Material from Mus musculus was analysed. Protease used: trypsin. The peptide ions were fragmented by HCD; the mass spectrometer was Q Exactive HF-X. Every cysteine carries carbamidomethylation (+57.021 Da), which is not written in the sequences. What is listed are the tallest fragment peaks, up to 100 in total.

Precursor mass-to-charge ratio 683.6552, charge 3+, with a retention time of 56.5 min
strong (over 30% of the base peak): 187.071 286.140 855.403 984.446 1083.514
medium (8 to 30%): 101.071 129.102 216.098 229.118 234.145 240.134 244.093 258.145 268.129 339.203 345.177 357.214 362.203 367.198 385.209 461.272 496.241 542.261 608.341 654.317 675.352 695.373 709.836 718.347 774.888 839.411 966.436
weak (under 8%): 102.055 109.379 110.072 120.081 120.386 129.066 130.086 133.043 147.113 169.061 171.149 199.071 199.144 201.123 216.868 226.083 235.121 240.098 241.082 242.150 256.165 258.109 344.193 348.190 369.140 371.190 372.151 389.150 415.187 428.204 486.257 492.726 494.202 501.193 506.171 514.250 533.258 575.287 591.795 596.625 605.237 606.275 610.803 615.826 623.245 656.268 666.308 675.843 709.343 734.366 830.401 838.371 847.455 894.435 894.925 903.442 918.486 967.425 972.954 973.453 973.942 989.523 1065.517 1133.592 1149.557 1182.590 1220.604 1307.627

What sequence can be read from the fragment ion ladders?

Since the precursor at m/z 683.6552 has charge 3+, its neutral mass is 2047.944 Da.

y fragments, read from the C-terminus, starting with one water and one proton (19.018):
y1 147.113: +128.095 = K
y2 234.145: +87.032 = S
y3 348.190: +114.045 = N
y5 606.275: +258.085 = possibly E + E
y6 734.366: +128.091 = K
y7 847.455: +113.089 = L/I
y8 918.486: +71.031 = A
y9 989.523: +71.037 = A
y10 1149.557: +160.034 = C(+57.02)
y11 1220.604: +71.047 = A
y12 1307.627: +87.023 = S
Delta (MH+ - last y): 741.32 = a gap, left open

b ladder, read from the N-terminal end, beginning with a proton (1.007):
b2 244.093: +243.086 = a gap that may be D + Q, or E + N, or G + W (this step gives no order)
b3 372.151: +128.058 = Q
b4 501.193: +129.042 = E

Given the precursor mass, the b ion at 501.193 and the y ion at 1307.627 break bonds that are 241.14 apart: a gap that may be L/I + Q (this step gives no order)

These steps get as far as <243.086>QE<241.14>SACAALK<258.085>NSK, leaving the gaps open. I and L are not distinguished.

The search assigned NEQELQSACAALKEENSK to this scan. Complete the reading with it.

The gap of 243.086 is NE, calculated 243.086.
The gap of 241.14 is LQ, calculated 241.143.
The gap of 258.085 is EE, calculated 258.085.
Total: 2047.948 Da calculated, 2047.944 Da from the precursor.

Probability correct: 99%
Annotation: 101.071 Q immonium, 102.055 E immonium, 129.102 y1-H2O, 130.086 y1-NH3, 133.043 C(cam) immonium, 147.113 y1, 216.098 a2, 226.083 b2-H2O, 234.145 y2, 244.093 b2, 256.165 internal-AAL, 348.190 y3, 372.151 b3, 486.257 y9-H2O++, 501.193 b4, 575.287 y10++, 606.275 y5, 610.803 y11++, 654.317 y12++, 709.343 y13-H2O++, 709.836 y13-NH3++, 718.347 y13++, 734.366 y6, 774.888 y14++, 830.401 y15-H2O++, 839.411 y15++, 847.455 y7, 894.435 y16-H2O++, 894.925 y16-NH3++, 903.442 y16++, 918.486 y8, 989.523 y9, 1149.557 y10, 1220.604 y11, 1307.627 y12